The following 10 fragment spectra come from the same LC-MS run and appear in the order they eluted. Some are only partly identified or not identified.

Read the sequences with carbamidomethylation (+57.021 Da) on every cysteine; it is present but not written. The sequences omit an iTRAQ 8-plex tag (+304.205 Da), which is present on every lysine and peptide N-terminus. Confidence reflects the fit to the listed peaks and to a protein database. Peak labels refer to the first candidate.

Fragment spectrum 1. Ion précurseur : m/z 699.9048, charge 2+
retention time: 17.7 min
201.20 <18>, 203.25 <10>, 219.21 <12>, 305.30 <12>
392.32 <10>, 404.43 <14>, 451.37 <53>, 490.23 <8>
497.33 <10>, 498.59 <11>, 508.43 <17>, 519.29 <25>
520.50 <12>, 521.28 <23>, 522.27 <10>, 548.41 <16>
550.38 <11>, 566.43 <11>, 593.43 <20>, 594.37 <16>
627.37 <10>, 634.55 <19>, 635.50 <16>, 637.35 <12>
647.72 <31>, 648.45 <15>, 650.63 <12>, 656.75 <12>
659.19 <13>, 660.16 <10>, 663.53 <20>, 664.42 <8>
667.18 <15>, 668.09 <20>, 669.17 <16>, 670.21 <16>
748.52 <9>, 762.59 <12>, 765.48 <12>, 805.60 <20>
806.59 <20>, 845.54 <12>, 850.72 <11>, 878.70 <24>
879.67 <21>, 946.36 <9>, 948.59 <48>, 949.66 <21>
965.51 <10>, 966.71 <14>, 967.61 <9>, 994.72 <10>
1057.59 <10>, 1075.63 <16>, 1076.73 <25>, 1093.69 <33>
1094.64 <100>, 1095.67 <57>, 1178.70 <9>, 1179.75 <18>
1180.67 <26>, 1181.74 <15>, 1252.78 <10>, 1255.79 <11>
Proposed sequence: not identified

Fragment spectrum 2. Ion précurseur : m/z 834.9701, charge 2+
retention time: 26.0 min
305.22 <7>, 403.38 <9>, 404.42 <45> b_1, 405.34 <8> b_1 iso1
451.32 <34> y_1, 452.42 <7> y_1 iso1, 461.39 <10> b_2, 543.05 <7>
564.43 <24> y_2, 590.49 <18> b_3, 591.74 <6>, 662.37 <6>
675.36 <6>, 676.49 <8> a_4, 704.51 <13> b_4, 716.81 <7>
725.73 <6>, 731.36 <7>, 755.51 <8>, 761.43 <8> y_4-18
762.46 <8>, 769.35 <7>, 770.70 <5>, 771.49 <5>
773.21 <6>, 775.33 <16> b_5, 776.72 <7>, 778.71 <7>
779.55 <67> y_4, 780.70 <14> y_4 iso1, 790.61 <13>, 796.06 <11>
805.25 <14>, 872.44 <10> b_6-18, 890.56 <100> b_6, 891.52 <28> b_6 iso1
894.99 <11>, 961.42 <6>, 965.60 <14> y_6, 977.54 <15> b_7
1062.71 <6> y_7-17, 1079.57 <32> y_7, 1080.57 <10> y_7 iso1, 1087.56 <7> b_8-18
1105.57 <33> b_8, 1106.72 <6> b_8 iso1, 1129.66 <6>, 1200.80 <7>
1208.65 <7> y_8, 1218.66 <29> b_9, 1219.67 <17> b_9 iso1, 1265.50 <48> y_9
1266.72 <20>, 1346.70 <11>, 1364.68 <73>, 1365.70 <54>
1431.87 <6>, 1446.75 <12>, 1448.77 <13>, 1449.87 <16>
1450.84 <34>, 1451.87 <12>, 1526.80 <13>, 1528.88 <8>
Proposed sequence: VGENADSQIK
Posterior probability: 99%

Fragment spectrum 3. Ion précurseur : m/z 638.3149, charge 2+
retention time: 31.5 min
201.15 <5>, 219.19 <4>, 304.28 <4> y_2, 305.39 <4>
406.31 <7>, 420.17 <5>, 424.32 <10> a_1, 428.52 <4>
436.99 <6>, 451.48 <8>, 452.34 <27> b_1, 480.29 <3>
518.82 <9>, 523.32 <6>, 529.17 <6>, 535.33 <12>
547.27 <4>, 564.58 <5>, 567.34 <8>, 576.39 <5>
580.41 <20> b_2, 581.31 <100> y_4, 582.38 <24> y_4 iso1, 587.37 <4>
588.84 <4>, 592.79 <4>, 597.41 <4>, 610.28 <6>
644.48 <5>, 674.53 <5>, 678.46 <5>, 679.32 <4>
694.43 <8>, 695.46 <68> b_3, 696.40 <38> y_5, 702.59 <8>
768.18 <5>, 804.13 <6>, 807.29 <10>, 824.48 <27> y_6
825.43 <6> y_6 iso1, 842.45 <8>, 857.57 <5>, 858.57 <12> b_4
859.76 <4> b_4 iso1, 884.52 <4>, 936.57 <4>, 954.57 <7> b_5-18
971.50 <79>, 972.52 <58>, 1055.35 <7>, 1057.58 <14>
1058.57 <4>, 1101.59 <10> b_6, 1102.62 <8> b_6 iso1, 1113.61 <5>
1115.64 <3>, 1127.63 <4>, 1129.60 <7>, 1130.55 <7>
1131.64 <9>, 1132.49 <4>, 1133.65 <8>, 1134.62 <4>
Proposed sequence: FQDYNER
Posterior probability: 80%
Next best: anything else 20%

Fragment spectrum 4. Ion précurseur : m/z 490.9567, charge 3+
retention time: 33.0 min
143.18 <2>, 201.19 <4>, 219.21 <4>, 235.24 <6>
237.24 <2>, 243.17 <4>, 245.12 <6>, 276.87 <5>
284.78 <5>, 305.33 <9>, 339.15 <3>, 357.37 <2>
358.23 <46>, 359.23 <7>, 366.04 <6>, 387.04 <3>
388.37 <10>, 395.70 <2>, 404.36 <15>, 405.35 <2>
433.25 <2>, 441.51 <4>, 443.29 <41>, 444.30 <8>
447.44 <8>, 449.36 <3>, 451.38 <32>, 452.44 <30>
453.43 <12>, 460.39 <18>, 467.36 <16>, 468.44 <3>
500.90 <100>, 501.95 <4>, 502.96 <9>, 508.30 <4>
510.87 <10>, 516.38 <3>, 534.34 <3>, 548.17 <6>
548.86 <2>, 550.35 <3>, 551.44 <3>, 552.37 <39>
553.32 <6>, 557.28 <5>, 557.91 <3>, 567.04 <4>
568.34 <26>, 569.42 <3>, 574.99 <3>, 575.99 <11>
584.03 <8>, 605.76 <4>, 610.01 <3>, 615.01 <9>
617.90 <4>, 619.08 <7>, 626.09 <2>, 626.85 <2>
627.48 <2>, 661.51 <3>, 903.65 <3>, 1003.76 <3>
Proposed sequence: no peptide assigned

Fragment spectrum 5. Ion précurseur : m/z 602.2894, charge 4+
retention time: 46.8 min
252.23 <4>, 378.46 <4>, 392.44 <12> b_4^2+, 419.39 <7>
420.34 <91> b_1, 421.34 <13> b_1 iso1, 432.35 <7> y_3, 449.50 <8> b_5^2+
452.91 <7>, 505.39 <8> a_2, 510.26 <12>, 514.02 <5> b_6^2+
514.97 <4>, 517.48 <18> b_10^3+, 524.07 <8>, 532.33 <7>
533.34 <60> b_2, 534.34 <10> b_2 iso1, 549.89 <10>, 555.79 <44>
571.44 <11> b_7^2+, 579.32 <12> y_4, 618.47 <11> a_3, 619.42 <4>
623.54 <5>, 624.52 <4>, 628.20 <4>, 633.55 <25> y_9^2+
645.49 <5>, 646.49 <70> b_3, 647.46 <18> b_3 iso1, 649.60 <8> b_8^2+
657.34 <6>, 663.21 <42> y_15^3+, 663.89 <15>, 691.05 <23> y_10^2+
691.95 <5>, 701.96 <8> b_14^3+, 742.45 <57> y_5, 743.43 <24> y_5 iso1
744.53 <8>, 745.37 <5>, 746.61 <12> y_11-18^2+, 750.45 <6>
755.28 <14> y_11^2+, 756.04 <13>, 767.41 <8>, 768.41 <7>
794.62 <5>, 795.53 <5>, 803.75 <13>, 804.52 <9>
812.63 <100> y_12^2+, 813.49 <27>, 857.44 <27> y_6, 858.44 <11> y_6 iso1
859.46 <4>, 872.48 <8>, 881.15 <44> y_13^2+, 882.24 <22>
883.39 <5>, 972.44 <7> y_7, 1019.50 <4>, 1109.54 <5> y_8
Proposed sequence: DLLHNEDRHDDYFQER
Posterior probability: 99%

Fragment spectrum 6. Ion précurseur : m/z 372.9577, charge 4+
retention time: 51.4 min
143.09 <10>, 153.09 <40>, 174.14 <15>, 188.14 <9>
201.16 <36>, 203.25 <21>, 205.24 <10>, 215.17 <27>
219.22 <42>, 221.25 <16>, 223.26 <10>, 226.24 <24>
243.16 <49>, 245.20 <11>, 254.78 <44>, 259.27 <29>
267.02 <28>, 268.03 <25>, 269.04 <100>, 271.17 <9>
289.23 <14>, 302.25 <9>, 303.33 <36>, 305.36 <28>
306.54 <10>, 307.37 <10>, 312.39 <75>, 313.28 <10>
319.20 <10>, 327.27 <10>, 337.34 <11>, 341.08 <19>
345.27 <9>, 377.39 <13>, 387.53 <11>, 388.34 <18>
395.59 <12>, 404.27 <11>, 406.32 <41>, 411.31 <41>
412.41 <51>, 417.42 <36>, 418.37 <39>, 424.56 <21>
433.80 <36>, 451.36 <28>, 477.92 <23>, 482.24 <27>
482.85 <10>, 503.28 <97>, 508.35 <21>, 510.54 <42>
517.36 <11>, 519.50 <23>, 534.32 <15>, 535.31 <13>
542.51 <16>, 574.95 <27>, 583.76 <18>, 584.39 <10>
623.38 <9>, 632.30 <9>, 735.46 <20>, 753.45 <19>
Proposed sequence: none found

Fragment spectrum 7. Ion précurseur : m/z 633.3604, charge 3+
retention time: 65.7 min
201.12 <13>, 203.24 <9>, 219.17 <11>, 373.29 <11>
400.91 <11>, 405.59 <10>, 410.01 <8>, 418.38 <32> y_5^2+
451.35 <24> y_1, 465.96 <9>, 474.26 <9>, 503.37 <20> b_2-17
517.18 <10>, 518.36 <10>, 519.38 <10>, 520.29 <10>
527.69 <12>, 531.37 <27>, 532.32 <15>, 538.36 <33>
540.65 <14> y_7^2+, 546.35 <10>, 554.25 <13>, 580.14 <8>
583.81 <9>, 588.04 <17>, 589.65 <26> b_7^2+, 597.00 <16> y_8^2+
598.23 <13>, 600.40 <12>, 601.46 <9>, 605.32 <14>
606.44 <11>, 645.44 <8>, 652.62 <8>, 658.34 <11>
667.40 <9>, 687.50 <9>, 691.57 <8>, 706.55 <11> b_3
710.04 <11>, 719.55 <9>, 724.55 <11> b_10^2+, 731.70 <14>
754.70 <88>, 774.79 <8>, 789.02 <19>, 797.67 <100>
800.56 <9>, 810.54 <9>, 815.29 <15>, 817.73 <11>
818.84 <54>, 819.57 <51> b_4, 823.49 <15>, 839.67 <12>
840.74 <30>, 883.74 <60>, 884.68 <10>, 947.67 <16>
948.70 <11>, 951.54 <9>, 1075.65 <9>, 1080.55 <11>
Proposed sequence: TNWISRDAAQK
Posterior probability: 35%
Next best: anything else 65%

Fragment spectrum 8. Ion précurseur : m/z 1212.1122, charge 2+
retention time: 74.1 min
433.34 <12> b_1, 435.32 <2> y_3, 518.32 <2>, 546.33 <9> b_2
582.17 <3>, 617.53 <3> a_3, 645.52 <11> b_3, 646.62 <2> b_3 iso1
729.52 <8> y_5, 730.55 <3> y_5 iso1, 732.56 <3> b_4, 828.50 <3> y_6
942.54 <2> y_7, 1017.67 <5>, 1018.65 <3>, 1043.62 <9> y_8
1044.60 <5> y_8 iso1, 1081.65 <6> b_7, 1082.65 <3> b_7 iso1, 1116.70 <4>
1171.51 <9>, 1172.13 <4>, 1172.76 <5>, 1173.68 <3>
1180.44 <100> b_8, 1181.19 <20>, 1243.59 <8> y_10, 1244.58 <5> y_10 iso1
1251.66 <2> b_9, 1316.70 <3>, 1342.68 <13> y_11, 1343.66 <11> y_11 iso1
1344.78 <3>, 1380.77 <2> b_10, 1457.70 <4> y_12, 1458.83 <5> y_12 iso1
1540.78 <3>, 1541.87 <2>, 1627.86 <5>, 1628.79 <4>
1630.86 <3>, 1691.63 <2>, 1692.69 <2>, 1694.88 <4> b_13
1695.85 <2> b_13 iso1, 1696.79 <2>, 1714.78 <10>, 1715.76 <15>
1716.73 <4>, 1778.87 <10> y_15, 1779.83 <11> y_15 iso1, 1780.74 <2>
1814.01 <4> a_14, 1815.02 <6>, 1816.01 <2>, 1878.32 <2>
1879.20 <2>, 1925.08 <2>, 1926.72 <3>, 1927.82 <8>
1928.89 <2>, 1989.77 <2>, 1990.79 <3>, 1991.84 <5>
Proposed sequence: QLVSSM(+15.99)DVAETNVFFYPR
Posterior probability: 99%

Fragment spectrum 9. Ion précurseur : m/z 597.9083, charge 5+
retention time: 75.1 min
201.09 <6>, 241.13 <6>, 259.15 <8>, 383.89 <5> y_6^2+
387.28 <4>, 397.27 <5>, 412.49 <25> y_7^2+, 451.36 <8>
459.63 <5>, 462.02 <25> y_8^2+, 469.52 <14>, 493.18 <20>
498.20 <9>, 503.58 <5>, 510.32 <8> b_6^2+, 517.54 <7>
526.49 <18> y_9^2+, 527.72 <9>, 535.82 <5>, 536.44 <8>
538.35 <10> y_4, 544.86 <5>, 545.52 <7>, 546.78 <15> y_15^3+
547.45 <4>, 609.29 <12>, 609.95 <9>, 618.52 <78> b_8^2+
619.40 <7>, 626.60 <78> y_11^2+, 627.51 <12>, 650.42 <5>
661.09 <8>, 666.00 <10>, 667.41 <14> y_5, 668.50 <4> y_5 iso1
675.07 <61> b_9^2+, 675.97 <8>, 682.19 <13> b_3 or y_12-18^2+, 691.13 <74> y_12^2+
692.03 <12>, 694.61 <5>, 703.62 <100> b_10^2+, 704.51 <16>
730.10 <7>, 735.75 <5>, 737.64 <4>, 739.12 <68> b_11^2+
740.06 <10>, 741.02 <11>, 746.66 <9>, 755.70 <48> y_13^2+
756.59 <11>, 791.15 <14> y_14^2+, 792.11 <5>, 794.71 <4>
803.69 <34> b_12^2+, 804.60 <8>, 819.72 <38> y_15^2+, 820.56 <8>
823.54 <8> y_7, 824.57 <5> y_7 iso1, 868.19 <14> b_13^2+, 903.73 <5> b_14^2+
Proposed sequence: TFEHVTSEIGAEEAEEVGVEHLLR
Posterior probability: 99%

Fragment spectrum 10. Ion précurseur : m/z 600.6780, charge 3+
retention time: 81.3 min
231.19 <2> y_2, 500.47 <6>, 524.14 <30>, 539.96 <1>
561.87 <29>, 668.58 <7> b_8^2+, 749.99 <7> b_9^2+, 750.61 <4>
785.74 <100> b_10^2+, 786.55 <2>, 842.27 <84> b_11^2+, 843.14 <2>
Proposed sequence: IRDLLYEQYAIV
Posterior probability: 90%

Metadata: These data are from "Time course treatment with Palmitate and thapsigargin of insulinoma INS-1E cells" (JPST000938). The sample was prepared from Rattus rattus. Recorded for this sample: material: INS-1E insulinoma cells; strain: INS-1E. The proteins were cleaved with trypsin. Instrument: LTQ Orbitrap Velos (fragmentation by CID). The fragment scans are low resolution (about ±0.5 m/z).